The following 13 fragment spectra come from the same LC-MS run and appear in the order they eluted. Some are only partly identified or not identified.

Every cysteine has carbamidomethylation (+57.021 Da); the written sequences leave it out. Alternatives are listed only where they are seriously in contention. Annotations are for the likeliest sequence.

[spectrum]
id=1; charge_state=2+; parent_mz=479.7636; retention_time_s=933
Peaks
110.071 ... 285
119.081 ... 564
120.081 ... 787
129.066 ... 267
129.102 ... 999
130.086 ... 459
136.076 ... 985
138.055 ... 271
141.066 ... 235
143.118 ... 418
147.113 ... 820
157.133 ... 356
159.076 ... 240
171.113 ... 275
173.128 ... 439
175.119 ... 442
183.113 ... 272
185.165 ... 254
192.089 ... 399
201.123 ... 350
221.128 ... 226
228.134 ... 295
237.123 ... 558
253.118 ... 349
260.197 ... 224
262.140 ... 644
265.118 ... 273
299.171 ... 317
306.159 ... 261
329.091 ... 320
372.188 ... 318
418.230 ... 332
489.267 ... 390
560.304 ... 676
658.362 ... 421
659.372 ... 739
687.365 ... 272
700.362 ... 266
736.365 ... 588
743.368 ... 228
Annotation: 147.113 -> y1 +K | 260.197 -> y2 +I | 489.267 -> y4 +ND | 560.304 -> y5 +A | 659.372 -> y6 +V | 129.102 -> y1-H2O | 130.086 -> y1-NH3 | 157.133 -> a2
ID: LADVANDIK
Estimated probability: 90%
Runners-up: none
Explained intensity: 28% | Order taken from the database: L1-D3, N6-D7

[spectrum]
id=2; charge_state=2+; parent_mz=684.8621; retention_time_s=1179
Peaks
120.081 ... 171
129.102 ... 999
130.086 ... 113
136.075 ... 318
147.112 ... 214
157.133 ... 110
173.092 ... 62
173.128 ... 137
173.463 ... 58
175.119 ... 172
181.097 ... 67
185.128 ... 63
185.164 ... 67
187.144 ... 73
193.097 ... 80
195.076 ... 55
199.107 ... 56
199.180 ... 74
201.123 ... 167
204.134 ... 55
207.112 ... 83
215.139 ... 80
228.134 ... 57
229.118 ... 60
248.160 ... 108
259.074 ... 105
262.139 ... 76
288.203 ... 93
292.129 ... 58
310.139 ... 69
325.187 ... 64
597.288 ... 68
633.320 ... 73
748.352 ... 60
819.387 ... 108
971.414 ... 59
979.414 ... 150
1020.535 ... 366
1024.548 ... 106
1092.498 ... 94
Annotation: 147.112 -> y1 +K | 248.160 -> y2 +T | 597.288 -> y5 +YGE | 1020.535 -> y9 | 129.102 -> y1-H2O | 130.086 -> y1-NH3 | 193.097 -> a2 | 325.187 -> int PLN | 136.075 -> Y immonium
ID: GYKPLNVYGETK
Estimated probability: 90%
Runners-up: none
Explained intensity: 46% | Order taken from the database: G1-K3, P4-V7, Y8-E10
Likely interfering peptide: EM(ox)ICADTVEER [z=2] - 175.119 -> y1 | 633.320 -> y5 | 748.352 -> y6 | 819.387 -> y7 | 979.414 -> y8 | 1092.498 -> y9

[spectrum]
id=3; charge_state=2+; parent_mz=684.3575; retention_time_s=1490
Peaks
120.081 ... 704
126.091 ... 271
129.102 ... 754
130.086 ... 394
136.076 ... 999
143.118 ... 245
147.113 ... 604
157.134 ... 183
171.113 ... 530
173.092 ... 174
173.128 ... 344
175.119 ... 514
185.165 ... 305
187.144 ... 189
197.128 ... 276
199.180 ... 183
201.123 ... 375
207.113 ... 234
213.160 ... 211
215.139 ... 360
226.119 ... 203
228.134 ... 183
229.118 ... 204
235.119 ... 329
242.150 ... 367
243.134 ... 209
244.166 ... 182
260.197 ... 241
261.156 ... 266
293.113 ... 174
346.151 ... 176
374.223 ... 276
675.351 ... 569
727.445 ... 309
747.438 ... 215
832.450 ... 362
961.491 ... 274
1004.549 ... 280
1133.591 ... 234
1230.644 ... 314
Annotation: 175.119 -> y1 +R | 727.445 -> y6 | 1004.549 -> y8 +NY | 1133.591 -> y9 +E | 1230.644 -> y10 +P | 235.119 -> b2 +HP | 346.151 -> b3-H2O | 675.351 -> precursor-H2O++ | 136.076 -> Y immonium
ID: HPENYPQLTIR
Estimated probability: 90%
Runners-up: none
Explained intensity: 28% | Order taken from the database: N4-Y5, P6-I10

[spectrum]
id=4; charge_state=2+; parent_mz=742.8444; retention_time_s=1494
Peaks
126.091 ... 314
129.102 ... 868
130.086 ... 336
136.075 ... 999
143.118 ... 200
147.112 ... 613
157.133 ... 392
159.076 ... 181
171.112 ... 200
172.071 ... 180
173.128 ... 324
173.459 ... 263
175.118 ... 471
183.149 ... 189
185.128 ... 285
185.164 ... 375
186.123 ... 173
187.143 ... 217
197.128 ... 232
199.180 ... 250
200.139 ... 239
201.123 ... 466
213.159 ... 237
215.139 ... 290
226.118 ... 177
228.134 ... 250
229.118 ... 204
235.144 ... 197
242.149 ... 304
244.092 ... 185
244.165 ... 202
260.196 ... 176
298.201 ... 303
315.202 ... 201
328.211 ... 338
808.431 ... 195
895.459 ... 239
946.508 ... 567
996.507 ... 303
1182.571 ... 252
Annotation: -
ID: no confident match

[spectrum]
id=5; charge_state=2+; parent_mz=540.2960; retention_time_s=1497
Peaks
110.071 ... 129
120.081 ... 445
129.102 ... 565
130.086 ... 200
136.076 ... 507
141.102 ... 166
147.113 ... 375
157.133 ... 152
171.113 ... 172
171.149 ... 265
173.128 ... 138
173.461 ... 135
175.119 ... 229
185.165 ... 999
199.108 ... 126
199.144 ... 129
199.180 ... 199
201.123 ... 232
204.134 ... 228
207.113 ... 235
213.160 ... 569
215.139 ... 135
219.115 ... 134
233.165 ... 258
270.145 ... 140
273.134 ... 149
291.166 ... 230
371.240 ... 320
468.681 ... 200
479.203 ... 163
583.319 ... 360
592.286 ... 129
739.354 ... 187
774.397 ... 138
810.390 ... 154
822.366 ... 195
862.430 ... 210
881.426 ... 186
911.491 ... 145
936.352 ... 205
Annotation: 175.119 -> y1 +R | 371.240 -> y3 +PV | 583.319 -> y5 +PD | 911.491 -> y8 +TNL | 270.145 -> b3 +APT | 141.102 -> a2
ID: APTNLPDPVR
Estimated probability: 70%
Runners-up: none
Likely interfering peptide: TPAAFLGSCR [z=2] - 199.108 -> b2 | 479.203 -> y4 | 592.286 -> y5 | 739.354 -> y6 | 810.390 -> y7 | 881.426 -> y8

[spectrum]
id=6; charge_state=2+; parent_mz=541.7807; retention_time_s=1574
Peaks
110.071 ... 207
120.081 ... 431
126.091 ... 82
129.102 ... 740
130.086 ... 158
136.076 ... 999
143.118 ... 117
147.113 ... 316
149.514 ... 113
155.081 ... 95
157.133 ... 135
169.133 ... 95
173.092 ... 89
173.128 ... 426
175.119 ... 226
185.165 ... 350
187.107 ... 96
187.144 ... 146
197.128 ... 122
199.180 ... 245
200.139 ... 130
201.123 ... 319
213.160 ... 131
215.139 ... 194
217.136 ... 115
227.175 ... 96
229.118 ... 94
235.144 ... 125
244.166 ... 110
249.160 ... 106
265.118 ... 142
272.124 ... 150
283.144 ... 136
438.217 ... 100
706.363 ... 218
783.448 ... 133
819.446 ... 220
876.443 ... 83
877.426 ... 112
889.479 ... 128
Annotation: -
ID: unidentified

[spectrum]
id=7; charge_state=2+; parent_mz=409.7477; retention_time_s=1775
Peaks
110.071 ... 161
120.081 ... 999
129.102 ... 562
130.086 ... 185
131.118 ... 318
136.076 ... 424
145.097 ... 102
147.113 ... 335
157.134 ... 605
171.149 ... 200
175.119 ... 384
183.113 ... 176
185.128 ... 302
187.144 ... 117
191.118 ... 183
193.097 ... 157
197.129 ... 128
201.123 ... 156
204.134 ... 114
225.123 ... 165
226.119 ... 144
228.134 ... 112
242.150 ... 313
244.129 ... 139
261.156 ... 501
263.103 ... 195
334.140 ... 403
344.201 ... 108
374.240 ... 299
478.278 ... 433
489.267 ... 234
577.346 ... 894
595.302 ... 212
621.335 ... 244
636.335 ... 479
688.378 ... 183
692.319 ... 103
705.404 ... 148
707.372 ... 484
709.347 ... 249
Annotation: 175.119 -> y1 +R | 478.278 -> y4 +GVF | 577.346 -> y5 +V | 705.404 -> y6 +Q | 242.150 -> b2 +LQ | 688.378 -> y6-NH3 | 225.123 -> b2-NH3 | 120.081 -> F immonium
ID: LQVGVFR
Estimated probability: 80%
Runners-up: none

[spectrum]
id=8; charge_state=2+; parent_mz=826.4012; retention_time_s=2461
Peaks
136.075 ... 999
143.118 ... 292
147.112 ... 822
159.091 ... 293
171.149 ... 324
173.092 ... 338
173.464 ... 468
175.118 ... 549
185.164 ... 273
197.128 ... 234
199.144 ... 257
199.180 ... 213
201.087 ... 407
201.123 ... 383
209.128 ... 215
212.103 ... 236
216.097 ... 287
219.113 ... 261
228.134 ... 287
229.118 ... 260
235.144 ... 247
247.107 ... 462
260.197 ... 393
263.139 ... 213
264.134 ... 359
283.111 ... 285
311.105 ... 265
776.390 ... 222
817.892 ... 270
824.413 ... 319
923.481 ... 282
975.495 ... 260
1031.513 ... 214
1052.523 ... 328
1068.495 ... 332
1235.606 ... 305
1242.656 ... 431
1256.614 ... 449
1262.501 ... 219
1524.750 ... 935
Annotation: 147.112 -> y1 +K | 260.197 -> y2 +L | 1031.513 -> y8 | 1262.501 -> b10-NH3 | 264.134 -> a2 | 817.892 -> precursor-NH3++ | 136.075 -> Y immonium
ID: QYDTLNHDYELLK
Estimated probability: 45%
Runners-up: none

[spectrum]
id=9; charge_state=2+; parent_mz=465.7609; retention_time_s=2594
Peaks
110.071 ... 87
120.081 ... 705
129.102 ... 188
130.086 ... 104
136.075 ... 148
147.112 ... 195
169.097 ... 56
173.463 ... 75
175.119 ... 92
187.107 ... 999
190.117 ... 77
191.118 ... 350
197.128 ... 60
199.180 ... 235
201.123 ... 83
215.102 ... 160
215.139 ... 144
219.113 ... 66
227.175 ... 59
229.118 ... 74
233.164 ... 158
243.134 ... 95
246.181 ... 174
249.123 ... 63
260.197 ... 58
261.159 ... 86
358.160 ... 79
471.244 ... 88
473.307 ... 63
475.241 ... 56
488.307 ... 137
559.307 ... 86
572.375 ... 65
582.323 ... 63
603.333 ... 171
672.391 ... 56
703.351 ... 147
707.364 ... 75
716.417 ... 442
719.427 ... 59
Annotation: 147.112 -> y1 +K | 246.181 -> y2 +V | 488.307 -> y4 +LE | 603.333 -> y5 +D | 716.417 -> y6 +L | 215.102 -> b2 +DV | 129.102 -> y1-H2O | 130.086 -> y1-NH3 | 187.107 -> a2 | 358.160 -> int DLE | 471.244 -> int LDLE
ID: DVLDLEVK
Estimated probability: 90%
Runners-up: none
Explained intensity: 44% | Order taken from the database: D1-V2, L5-E6

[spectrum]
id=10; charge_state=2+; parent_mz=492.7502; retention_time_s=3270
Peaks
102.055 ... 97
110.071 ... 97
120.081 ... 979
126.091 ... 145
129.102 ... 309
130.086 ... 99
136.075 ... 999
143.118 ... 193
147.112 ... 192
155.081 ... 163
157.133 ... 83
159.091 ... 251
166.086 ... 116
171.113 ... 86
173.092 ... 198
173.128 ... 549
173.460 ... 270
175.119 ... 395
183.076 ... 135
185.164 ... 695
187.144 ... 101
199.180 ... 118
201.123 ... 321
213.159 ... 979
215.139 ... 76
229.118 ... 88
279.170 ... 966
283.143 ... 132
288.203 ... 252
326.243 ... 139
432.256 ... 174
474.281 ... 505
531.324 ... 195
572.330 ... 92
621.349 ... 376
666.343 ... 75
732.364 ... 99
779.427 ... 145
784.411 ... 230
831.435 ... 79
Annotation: 175.119 -> y1 +R | 288.203 -> y2 +L | 474.281 -> y3 +W | 621.349 -> y4 +F | 784.411 -> y5 +Y | 183.076 -> b2-H2O | 102.055 -> a1 | 173.092 -> a2 | 120.081 -> F immonium | 136.075 -> Y immonium | 159.091 -> W immonium
ID: EAYFWLR
Estimated probability: 90%
Runners-up: none
Explained intensity: 39% | Order taken from the database: E1-A2

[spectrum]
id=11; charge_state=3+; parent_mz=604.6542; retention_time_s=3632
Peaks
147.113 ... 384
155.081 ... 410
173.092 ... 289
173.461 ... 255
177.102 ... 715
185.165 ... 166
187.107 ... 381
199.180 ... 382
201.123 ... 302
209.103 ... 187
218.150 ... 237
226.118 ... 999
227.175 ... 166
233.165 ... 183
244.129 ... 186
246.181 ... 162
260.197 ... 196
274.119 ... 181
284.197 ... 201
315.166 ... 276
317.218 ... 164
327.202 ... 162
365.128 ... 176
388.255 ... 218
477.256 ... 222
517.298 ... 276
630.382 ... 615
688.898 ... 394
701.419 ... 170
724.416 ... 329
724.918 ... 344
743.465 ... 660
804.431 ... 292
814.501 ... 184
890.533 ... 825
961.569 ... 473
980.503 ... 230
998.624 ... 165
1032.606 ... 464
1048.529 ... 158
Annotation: -
ID: unidentified

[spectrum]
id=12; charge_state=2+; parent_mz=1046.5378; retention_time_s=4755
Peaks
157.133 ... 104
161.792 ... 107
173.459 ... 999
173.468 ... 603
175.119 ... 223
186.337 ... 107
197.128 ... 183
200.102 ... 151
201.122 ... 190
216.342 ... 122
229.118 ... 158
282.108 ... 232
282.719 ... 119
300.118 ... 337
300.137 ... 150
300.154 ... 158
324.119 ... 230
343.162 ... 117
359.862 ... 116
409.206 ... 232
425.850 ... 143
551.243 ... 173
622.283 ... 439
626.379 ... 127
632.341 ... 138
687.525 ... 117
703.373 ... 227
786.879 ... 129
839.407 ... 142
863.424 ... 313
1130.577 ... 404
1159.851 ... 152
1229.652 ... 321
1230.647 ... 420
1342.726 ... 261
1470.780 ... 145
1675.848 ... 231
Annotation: 175.119 -> y1 +R | 632.341 -> y5 | 703.373 -> y6 +A | 1130.577 -> y10 | 1229.652 -> y11 +V | 1342.726 -> y12 +L | 1470.780 -> y13 +Q | 324.119 -> b3 +(pyro)-QPD | 551.243 -> b5 +LN | 622.283 -> b6 +A | 863.424 -> b8 +QL | 1675.848 -> b16 | 300.154 -> int VAE | 343.162 -> int DLN | 1230.647 -> y11 isotope
ID: (pyro)-QPDLNAQLVAENIASQLER
Estimated probability: 99%
Runners-up: none
Explained intensity: 45% | Order taken from the database: Q1-D3, L4-N5, A10-I13, S15-Q16, L17-E18

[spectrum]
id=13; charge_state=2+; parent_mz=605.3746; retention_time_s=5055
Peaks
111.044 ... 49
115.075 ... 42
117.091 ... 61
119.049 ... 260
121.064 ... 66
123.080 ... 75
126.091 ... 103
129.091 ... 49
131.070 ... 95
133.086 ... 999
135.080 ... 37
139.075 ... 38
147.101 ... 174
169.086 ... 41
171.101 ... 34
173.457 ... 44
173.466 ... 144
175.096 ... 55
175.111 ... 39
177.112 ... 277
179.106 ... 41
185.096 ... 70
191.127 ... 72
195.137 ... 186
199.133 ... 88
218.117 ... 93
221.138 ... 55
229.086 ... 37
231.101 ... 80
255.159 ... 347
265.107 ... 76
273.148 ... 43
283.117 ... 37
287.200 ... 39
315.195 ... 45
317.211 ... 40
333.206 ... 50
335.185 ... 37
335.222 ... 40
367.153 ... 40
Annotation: -
ID: no peptide assigned

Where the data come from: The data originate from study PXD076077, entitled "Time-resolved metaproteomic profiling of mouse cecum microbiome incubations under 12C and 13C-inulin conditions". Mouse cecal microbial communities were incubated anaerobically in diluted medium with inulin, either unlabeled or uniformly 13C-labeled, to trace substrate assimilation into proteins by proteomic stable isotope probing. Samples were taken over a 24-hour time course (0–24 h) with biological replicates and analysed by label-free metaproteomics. Proteolysis was carried out with trypsin. The spectra come from Orbitrap Fusion, and fragmentation was by HCD.